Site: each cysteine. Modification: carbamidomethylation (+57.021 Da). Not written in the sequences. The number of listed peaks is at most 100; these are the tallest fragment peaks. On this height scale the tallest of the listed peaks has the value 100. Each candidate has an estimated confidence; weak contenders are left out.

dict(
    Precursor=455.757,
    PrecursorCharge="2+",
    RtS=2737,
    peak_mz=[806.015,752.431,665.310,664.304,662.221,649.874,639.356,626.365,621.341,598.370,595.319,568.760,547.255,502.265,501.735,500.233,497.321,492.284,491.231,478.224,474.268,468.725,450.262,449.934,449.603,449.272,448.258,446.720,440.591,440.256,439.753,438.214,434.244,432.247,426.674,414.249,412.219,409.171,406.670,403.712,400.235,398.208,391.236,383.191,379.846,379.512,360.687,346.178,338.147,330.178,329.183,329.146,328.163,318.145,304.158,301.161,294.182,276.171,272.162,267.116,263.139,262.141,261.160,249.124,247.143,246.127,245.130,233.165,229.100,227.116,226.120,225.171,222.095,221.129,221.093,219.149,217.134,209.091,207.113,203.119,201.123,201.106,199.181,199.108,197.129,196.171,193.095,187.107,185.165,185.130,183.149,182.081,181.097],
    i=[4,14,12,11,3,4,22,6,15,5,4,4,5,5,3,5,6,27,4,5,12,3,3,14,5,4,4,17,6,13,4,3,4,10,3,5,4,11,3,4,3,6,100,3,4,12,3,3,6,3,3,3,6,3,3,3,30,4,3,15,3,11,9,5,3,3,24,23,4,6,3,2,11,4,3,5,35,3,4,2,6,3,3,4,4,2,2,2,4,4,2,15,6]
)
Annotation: y2 at 294.182; y3 at 391.236; y4 at 492.284; y5 at 639.356; y6 at 752.431; b3 at 272.162; y2-H2O at 276.171; y4-H2O at 474.268; y5-H2O at 621.341; b5-H2O at 502.265; internal-FTP at 346.178
Call: SALFTPFK
Confidence in the match: 99%
Mods: none | Elemental formula: C45H67N9O11 | Monoisotopic mass: 909.4960 Da | Share of listed intensity explained: 32% | Bond coverage: 5 of 7 | Observed mass: 909.499 Da

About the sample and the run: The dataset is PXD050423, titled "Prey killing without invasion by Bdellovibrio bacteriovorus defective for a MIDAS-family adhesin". Recorded for this sample: organism: Escherichia coli prey with Bdellovibrio bacteriovorus predator; strain: B. bacteriovorus HD100 Δbd0875 on E. coli S17-1; material: empty bdelloplasts enriched by Percoll gradient; genotype: predator deletion of bd0875 (MIDAS adhesin). The peptides come from proteins digested with trypsin. Run on Q Exactive, fragmented with HCD.